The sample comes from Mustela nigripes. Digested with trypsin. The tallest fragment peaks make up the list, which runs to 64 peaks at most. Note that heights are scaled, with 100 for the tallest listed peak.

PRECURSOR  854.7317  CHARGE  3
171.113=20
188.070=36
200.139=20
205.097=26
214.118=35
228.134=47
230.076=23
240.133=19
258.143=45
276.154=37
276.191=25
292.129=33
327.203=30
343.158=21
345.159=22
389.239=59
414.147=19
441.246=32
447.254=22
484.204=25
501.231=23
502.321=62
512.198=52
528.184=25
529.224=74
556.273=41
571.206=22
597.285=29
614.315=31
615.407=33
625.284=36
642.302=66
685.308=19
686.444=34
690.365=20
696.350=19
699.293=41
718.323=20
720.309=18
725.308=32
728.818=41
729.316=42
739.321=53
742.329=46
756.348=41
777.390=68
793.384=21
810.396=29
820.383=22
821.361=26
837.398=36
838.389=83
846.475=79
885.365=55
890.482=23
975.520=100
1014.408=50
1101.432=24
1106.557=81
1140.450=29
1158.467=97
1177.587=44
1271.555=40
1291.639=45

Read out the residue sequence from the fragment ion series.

Neutral precursor mass: 2561.173 Da, from m/z 854.7317 at charge 3+.

Stepping through the y ions from the C-terminus, beginning from water plus a proton (19.018):
y2 276.154: +257.136 = perhaps A + W, or E + K, or R + T (order unknown)
y3 389.239: +113.085 = L/I
y4 502.321: +113.082 = L/I
y5 615.407: +113.086 = L/I
y6 686.444: +71.037 = A
y7 846.475: +160.031 = C(+57.02)
y8 975.520: +129.045 = E
y9 1106.557: +131.037 = M
y10 1177.587: +71.030 = A
y11 1291.639: +114.052 = N
The gap from the last y ion to the whole peptide (MH+) is 1270.54, which corresponds to a gap (residues unknown)

The b series goes from the N-terminus, and its starting value is a proton (1.007):
b(n) 699.293: +698.286 = a gap (residues unknown)
b(n) 885.365: +186.072 = W
b(n) 1014.408: +129.043 = E
b(n) 1101.432: +87.024 = S
b(n) 1158.467: +57.035 = G
b(n) 1271.555: +113.088 = L/I

These singly charged ions give only part of the sequence: [698.286]WESGLNAMEC(+57.02)ALLL[257.136]. I and L are not distinguished.

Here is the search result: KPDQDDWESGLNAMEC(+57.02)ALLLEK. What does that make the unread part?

KPDQDD accounts for the 698.286 gap (calc. 698.287).
EK accounts for the 257.136 gap (calc. 257.138).
Whole peptide: calculated 2561.178 Da, measured 2561.173.

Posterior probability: 99%
Peak identities:
171.113 internal GL
200.139 internal LN-CO
228.134 internal LN
258.143 y2-H2O
276.154 y2
345.159 internal C(+57.02)AL
389.239 y3
502.321 y4
615.407 y5
686.444 y6
699.293 b6
720.309 b13-NH3++
728.818 b13++
729.316 b13++ iso1
846.475 y7
885.365 b7
975.520 y8
1014.408 b8
1101.432 b9
1106.557 y9
1140.450 b10-H2O
1158.467 b10
1177.587 y10
1271.555 b11
1291.639 y11